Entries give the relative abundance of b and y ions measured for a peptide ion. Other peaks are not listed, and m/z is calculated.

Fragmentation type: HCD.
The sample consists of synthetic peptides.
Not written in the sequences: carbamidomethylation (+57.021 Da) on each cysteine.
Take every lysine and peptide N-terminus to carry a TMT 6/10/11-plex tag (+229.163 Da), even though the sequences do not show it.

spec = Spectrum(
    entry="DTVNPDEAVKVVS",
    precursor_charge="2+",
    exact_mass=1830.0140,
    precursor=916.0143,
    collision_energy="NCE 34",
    msms=[(345.197,0.760,"b1"),(446.245,0.800,"b2"),(545.313,0.590,"b3"),(659.356,0.910,"b4"),(661.445,0.320,"y4"),(756.409,0.060,"b5"),(760.513,0.120,"y5"),(764.425,1.000,"b10 2+"),(813.959,0.630,"b11 2+"),(831.550,0.130,"y6"),(863.493,0.400,"b12 2+"),(871.436,0.290,"b6"),(960.593,0.160,"y7"),(1000.478,0.140,"b7"),(1071.516,0.150,"b8"),(1075.620,0.030,"y8"),(1170.584,0.130,"b9"),(1172.672,0.270,"y9"),(1286.715,0.100,"y10"),(1385.784,0.040,"y11"),(1486.831,0.040,"y12")]
)

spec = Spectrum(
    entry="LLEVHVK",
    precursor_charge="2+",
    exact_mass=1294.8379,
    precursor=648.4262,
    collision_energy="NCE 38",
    msms=[(343.254,0.730,"b1"),(356.239,0.010,"y4 2+"),(376.276,0.890,"y1"),(411.258,0.030,"b5 2+"),(420.761,0.010,"y5 2+"),(456.338,0.380,"b2"),(475.344,0.650,"y2"),(477.303,0.040,"y6 2+"),(585.381,1.000,"b3"),(612.403,0.690,"y3"),(684.449,0.560,"b4"),(711.471,0.290,"y4"),(821.508,0.360,"b5"),(840.514,0.190,"y5"),(920.577,0.140,"b6"),(953.598,0.210,"y6")]
)

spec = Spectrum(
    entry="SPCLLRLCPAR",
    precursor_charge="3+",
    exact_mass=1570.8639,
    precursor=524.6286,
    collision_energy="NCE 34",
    msms=[(172.108,0.020,"y3 2+"),(175.119,1.000,"y1"),(308.665,0.020,"y5 2+"),(317.202,0.240,"b1"),(343.209,0.280,"y3"),(386.716,0.030,"y6 2+"),(443.258,0.040,"y7 2+"),(478.781,0.320,"b6 2+"),(499.800,0.060,"y8 2+"),(503.239,0.260,"y4"),(535.323,0.170,"b7 2+"),(574.286,0.470,"b3"),(615.338,0.880,"b8 2+"),(616.324,0.590,"y5"),(628.342,0.420,"y10 2+"),(663.865,0.190,"b9 2+"),(687.370,0.420,"b4"),(699.383,0.800,"b10 2+"),(800.454,0.060,"b5")]
)

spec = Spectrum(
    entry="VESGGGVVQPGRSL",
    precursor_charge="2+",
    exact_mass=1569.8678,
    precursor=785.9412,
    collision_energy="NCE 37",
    msms=[(132.102,0.010,"y1"),(219.134,0.070,"y2"),(329.239,0.710,"b1"),(375.235,0.040,"y3"),(432.257,0.030,"y4"),(458.281,0.720,"b2"),(529.309,0.650,"y5"),(545.313,0.220,"b3"),(602.335,0.110,"b4"),(657.368,0.170,"y6"),(659.356,0.140,"b5"),(676.878,0.400,"b12 2+"),(716.378,0.620,"b6"),(720.394,0.170,"b13 2+"),(756.436,0.140,"y7"),(815.446,1.000,"b7"),(855.505,0.040,"y8"),(912.526,0.070,"y9"),(914.514,0.790,"b8"),(969.548,0.120,"y10"),(1026.569,0.300,"y11"),(1042.573,0.780,"b9"),(1113.601,0.690,"y12"),(1196.647,0.040,"b11"),(1242.644,0.820,"y13")]
)

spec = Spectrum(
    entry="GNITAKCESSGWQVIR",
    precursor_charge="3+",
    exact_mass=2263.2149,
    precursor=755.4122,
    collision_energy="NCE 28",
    msms=[(175.119,1.000,"y1"),(287.192,0.068,"b1"),(288.203,0.114,"y2"),(401.235,0.136,"b2"),(514.319,0.159,"b3"),(522.334,0.455,"b6 2+"),(602.350,0.273,"b7 2+"),(615.366,0.091,"b4"),(666.871,0.727,"b8 2+"),(686.403,0.114,"b5"),(710.387,0.318,"b9 2+"),(753.903,0.341,"b10 2+"),(758.431,0.114,"y6"),(782.414,0.364,"b11 2+"),(789.917,0.114,"y11 2+"),(825.435,0.227,"y12 2+"),(875.453,0.364,"b12 2+"),(875.959,0.386,"y13 2+"),(932.495,0.386,"y8"),(939.483,0.591,"b13 2+"),(989.017,0.636,"b14 2+"),(989.523,0.545,"y15 2+"),(1045.559,0.568,"b15 2+")]
)

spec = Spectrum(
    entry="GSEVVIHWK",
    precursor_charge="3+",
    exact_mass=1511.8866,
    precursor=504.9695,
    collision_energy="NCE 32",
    msms=[(350.211,0.530,"y3 2+"),(376.276,0.370,"y1"),(406.753,0.070,"y4 2+"),(456.287,0.020,"y5 2+"),(476.277,0.150,"b7 2+"),(503.266,0.190,"b3"),(505.821,0.020,"y6 2+"),(562.355,1.000,"y2"),(569.316,0.030,"b8 2+"),(602.335,0.540,"b4"),(699.414,0.380,"y3"),(701.403,0.820,"b5"),(812.498,0.070,"y4"),(814.487,0.530,"b6"),(911.566,0.010,"y5"),(951.546,0.020,"b7")]
)

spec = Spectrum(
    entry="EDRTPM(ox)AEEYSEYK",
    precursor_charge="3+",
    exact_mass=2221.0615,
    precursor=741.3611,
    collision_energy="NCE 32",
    msms=[(315.674,0.180,"b3 2+"),(359.213,0.130,"b1"),(366.198,0.200,"b4 2+"),(376.276,0.490,"y1"),(459.742,0.040,"y5 2+"),(474.240,0.380,"b2"),(488.242,0.080,"b6 2+"),(523.761,0.030,"b7 2+"),(539.339,0.910,"y2"),(588.282,0.270,"b8 2+"),(588.785,0.150,"y7 2+"),(630.341,0.060,"b3"),(652.803,0.480,"b9 2+"),(668.382,0.410,"y3"),(734.335,0.250,"b10 2+"),(746.347,0.160,"y10 2+"),(755.414,1.000,"y4"),(777.851,0.130,"b11 2+"),(796.871,0.050,"y11 2+"),(842.372,0.320,"b12 2+"),(874.922,0.260,"y12 2+"),(918.477,0.540,"y5"),(923.904,0.100,"b13 2+"),(932.435,0.090,"y13 2+"),(1046.514,0.040,"b7"),(1047.520,0.360,"y6"),(1175.556,0.030,"b8"),(1176.562,0.120,"y7"),(1247.599,0.100,"y8"),(1304.599,0.030,"b9"),(1491.688,0.050,"y10")]
)

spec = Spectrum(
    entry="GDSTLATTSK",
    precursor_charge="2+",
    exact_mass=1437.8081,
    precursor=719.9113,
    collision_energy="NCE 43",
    msms=[(287.192,0.150,"b1"),(376.276,0.450,"y1"),(402.219,1.000,"b2"),(463.308,0.310,"y2"),(489.251,0.260,"b3"),(564.355,0.310,"y3"),(590.298,0.670,"b4"),(665.403,0.330,"y4"),(703.382,0.600,"b5"),(736.440,0.350,"y5"),(774.419,0.560,"b6"),(849.524,0.080,"y6"),(875.467,0.170,"b7"),(976.515,0.150,"b8"),(1037.604,0.150,"y8")]
)

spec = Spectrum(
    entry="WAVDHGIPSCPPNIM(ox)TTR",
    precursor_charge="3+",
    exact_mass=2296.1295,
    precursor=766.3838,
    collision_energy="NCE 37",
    msms=[(175.119,0.040,"y1"),(276.167,0.020,"y2"),(377.214,0.020,"y3"),(416.250,0.060,"b1"),(419.724,0.590,"b5 2+"),(424.718,0.040,"y7 2+"),(448.235,1.000,"b6 2+"),(473.245,0.160,"y8 2+"),(487.287,0.120,"b2"),(504.777,0.090,"b7 2+"),(524.250,0.010,"y4"),(553.260,0.020,"y9 2+"),(586.355,0.110,"b3"),(637.334,0.020,"y5"),(645.302,0.020,"y11 2+"),(701.382,0.750,"b4"),(751.377,0.020,"y6"),(838.441,0.090,"b5"),(848.429,0.090,"y7"),(895.462,0.280,"b6"),(945.482,0.190,"y8"),(1008.546,0.100,"b7"),(1105.513,0.020,"y9"),(1192.545,0.030,"y10"),(1289.598,0.110,"y11")]
)

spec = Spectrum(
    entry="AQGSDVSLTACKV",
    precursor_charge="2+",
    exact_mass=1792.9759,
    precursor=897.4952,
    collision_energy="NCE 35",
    msms=[(301.207,0.480,"b1"),(429.266,0.350,"b2"),(475.344,0.250,"y2"),(486.287,0.120,"b3"),(573.319,0.140,"b4"),(635.375,0.370,"y3"),(688.346,1.000,"b5"),(706.412,0.280,"y4"),(787.415,0.240,"b6"),(807.460,0.340,"y5"),(838.956,0.250,"b12 2+"),(874.447,0.290,"b7"),(920.544,0.130,"y6"),(987.531,0.180,"b8"),(1007.576,0.360,"y7"),(1088.578,0.160,"b9"),(1106.644,0.290,"y8"),(1159.616,0.090,"b10"),(1221.671,0.070,"y9"),(1308.703,0.050,"y10"),(1319.646,0.060,"b11"),(1365.724,0.110,"y11"),(1493.783,0.070,"y12")]
)